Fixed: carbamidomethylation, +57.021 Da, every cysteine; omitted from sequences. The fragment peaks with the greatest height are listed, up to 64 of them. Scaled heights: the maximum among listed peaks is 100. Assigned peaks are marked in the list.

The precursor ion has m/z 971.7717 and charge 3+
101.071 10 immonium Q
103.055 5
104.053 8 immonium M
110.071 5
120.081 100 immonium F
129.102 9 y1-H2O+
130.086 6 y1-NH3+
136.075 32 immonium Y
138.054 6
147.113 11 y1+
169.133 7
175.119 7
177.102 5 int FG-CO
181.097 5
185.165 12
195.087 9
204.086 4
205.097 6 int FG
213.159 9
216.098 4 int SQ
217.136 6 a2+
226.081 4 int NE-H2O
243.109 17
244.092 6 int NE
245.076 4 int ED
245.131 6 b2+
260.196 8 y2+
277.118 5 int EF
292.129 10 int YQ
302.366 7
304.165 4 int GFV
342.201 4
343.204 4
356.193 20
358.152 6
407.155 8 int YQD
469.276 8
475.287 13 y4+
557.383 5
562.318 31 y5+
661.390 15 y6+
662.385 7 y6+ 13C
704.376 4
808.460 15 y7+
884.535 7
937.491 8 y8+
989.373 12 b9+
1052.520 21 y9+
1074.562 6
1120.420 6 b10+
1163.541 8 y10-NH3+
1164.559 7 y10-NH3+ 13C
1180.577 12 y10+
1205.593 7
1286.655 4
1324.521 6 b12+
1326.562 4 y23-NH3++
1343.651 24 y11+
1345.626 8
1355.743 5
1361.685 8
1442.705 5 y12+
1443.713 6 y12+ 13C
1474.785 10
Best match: LMANEEDADMFGFVYQDEFVSSQLK (very strong, 99%)
Theoretical neutral mass: 2912.2885 Da
Cleavages seen: 15 of 24
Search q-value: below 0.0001
Stretches of unproven order: L1-M2, A3-D9, F11-G12, S22-Q23

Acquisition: Species listed for the study: Mus musculus and Rattus norvegicus. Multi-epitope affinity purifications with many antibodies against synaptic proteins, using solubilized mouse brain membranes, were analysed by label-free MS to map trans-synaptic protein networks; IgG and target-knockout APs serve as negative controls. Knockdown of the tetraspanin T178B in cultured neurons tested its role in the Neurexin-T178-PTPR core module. Sample conditions: material: brain membrane fraction; treatment: none (input membranes); method: Q Exactive HF-X, HCD top25. The digesting enzyme was trypsin. The fragmentation method was HCD.